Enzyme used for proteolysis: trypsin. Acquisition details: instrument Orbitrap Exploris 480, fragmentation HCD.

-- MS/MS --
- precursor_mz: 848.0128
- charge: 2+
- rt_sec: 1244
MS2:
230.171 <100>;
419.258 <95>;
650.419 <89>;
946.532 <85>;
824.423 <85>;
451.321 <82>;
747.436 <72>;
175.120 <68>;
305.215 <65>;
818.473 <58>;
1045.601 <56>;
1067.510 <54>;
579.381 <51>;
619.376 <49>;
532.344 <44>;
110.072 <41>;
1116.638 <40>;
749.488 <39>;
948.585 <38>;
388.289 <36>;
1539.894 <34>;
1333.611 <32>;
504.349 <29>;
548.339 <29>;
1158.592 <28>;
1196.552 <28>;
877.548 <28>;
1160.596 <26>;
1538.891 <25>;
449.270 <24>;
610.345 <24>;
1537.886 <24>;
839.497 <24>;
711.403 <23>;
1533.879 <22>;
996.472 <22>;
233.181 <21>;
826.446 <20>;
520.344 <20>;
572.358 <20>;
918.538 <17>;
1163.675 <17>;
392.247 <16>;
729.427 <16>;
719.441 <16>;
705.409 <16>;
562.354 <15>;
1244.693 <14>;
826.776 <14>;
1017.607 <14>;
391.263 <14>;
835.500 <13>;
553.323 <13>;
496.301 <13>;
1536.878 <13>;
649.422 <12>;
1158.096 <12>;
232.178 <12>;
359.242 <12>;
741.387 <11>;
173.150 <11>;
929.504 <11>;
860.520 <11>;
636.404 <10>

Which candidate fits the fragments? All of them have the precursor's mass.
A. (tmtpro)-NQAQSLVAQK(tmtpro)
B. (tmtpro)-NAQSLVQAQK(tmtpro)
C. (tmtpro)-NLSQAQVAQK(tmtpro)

C, (tmtpro)-NLSQAQVAQK(tmtpro). Matched fragment ions of the b and y series: 9 for A, 9 for B and 16 for C.

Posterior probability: 0.99
Marked peaks: b1 (419.258) | y3 (650.419) | b6 (946.532) | y1 (451.321) | b4 (747.436) | intact tag (305.215) | b5 (818.473) | b7 (1045.601) | y2 (579.381) | b3 (619.376) | b2 (532.344) | b8 (1116.638) | y4 (749.488) | y6 (948.585) | a2 (504.349) | y5 (877.548) | precursor-NH3 2+ (839.497) | a6 (918.538) | y8 (1163.675) | b4-H2O (729.427) | a4 (719.441) | y2-NH3 (562.354) | b9 (1244.693) | a7 (1017.607) | a1 (391.263) | b6-NH3 (929.504) | y5-NH3 (860.520)